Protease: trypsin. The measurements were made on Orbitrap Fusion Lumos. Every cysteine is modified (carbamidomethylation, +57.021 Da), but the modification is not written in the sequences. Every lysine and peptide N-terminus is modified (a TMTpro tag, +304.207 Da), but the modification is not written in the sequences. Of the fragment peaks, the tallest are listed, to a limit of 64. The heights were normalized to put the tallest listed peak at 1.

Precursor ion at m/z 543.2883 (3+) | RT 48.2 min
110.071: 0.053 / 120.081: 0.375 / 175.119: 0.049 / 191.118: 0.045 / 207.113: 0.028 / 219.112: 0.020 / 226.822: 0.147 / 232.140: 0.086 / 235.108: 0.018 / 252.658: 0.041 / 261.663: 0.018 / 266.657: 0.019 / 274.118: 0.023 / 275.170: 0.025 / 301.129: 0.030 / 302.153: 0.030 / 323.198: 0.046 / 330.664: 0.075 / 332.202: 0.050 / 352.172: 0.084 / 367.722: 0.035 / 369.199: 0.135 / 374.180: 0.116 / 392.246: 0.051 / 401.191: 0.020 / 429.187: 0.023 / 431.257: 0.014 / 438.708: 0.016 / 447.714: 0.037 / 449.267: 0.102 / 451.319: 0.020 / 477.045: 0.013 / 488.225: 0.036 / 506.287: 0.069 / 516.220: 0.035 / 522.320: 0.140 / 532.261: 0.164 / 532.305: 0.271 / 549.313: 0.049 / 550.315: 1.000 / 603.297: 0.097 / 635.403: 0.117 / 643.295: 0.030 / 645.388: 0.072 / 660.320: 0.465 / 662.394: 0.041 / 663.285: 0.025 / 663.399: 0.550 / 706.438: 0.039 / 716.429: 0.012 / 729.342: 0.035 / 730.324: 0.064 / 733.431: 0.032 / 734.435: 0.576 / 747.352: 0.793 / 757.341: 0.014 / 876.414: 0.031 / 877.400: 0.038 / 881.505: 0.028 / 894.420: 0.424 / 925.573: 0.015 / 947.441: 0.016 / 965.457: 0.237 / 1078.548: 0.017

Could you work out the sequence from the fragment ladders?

The precursor appears at m/z 543.2883 with charge 3+; its neutral mass is 1626.843 Da.

y-ion ladder, read starting at the C-terminus, from H2O plus a proton (19.018):
y1 175.119: +156.101 = R
y2 232.140: +57.021 = G
y3 369.199: +137.059 = H
y4 532.261: +163.062 = Y
y5 603.297: +71.036 = A
y6 660.320: +57.023 = G
y7 747.352: +87.032 = S
y8 894.420: +147.068 = F
y9 965.457: +71.037 = A
y10 1078.548: +113.091 = L/I
End of the y ladder to MH+: 549.30 = a gap consistent with M + N, after taking off the terminal +304.21

With a proton (1.007) as the starting point, the b ladder from the N-terminus reads:
b1 392.246: +391.239 = S with the terminal +304.21
b2 449.267: +57.021 = G
b3 550.315: +101.048 = T
b4 663.399: +113.084 = L/I
b5 734.435: +71.036 = A
b6 881.505: +147.070 = F

Sequence matched: SGTIAFSGAYHGR (theoretical mass 1626.844 Da). The ladders do not distinguish L from I.

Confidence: 99%
Ion assignments: [(110.071, "H immonium"), (120.081, "F immonium"), (175.119, "y1"), (191.118, "AF-28 internal"), (207.113, "FS-28 internal"), (219.112, "AF internal"), (232.140, "y2"), (235.108, "FS internal"), (301.129, "YH internal"), (302.153, "y5^2"), (330.664, "y6^2"), (352.172, "y3-17"), (369.199, "y3"), (374.180, "y7^2"), (392.246, "b1"), (429.187, "GAYH internal"), (431.257, "b2-18"), (438.708, "y8-18^2"), (447.714, "y8^2"), (449.267, "b2"), (522.320, "a3"), (532.261, "y4"), (532.305, "b3-18"), (550.315, "b3"), (603.297, "y5"), (635.403, "a4"), (643.295, "y6-17"), (645.388, "b4-18"), (660.320, "y6"), (663.399, "b4"), (706.438, "a5"), (716.429, "b5-18"), (729.342, "y7-18"), (730.324, "y7-17"), (734.435, "b5"), (747.352, "y7"), (876.414, "y8-18"), (877.400, "y8-17"), (881.505, "b6"), (894.420, "y8"), (947.441, "y9-18"), (965.457, "y9"), (1078.548, "y10")]